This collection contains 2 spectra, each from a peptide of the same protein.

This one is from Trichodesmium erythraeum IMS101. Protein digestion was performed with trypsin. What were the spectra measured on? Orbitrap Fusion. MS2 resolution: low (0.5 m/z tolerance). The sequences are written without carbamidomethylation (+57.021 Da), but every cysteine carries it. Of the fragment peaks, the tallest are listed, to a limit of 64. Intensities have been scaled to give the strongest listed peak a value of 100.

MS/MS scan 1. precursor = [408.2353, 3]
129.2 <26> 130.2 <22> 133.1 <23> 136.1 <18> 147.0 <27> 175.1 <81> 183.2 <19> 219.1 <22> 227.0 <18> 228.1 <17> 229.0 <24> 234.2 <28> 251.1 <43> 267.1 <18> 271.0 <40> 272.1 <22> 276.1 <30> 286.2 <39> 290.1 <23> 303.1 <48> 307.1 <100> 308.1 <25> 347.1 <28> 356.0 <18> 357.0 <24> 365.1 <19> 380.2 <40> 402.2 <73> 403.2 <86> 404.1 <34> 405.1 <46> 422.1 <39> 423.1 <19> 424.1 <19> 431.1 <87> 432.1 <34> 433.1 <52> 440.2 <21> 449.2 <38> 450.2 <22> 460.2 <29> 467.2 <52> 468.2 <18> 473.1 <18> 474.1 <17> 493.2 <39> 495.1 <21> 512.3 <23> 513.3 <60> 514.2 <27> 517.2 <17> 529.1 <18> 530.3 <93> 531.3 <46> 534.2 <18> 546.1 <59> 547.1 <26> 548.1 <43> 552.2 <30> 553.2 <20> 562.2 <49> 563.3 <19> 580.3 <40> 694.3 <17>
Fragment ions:
mz,ion
175.1,y1 +R
303.1,y2 +Q
402.2,y3 +V
530.3,y4 +Q
422.1,y7++ +SLL
251.1,b2 +IH
380.2,b3 +E
467.2,b4 +S
234.2,b4++
580.3,b5 +L
347.1,b6++ +L
512.3,y4-H2O
449.2,b4-H2O
468.2,b4 13C
Best candidate: IHESLLQVQR
Confidence: 0.99

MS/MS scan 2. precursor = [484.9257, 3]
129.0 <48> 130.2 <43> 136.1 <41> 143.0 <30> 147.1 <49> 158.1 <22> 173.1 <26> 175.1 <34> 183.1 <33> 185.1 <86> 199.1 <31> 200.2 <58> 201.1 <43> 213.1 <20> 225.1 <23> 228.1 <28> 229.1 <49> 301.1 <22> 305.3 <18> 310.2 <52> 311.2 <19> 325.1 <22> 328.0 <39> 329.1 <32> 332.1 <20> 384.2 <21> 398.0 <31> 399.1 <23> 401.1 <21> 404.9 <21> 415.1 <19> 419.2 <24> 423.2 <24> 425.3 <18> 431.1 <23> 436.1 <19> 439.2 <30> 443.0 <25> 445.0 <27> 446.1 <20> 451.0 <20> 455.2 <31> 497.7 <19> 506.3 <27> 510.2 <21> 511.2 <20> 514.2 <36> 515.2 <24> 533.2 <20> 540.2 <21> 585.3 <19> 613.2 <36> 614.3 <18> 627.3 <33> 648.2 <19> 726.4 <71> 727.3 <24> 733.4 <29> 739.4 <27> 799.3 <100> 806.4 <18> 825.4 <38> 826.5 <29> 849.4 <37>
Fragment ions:
mz,ion
175.1,y1 +R
514.2,y4 +SHD
613.2,y5 +V
726.4,y6 +I
825.4,y7 +V
228.1,b2 +NL
158.1,y1-NH3
200.2,a2
614.3,y5 13C
Best candidate: NLATPMVIVSHDR
Confidence: 0.99

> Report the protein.
ABC transporter related (Tery_3394, Q10Z29).

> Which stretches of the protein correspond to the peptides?
IHESLLQVQR (95-104), NLATPMVIVSHDR (205-217).

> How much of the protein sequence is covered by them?
Coverage by residue: 23 of 575 (4%).